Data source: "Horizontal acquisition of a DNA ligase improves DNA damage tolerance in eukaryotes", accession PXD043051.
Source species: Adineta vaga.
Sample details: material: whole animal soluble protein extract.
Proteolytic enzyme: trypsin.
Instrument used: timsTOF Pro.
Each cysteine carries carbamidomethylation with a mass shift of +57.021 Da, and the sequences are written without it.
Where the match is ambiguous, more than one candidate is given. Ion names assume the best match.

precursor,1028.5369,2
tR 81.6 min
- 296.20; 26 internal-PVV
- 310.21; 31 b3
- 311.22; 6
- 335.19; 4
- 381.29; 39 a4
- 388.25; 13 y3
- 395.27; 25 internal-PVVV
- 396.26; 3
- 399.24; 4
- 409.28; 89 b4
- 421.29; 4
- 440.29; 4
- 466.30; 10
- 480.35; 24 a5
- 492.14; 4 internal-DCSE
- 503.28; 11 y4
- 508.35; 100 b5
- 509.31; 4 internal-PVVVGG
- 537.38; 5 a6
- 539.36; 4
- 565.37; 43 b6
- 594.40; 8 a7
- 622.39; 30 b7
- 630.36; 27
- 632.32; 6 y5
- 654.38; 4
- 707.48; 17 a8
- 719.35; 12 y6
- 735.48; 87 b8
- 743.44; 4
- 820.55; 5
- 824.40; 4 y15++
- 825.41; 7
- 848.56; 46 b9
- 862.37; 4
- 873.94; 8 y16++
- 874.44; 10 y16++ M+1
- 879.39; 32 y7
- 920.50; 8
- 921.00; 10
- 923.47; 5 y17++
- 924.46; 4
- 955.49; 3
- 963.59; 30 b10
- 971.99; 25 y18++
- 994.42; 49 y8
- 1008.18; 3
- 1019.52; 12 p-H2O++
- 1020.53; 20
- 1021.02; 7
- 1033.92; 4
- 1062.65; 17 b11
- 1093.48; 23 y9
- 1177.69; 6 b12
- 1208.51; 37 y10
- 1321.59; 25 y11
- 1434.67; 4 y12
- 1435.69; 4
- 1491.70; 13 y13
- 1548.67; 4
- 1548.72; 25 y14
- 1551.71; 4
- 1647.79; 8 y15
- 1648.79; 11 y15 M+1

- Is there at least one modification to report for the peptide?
  None to report.

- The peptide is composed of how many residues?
  Residues: 19.

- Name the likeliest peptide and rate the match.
  LPVVVGGLLDVDCSEDQIK
P(correct): 99%
Competing matches: -

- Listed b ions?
  b3, b4, b5, b6, b7, b8, b9, b10, b11 and b12.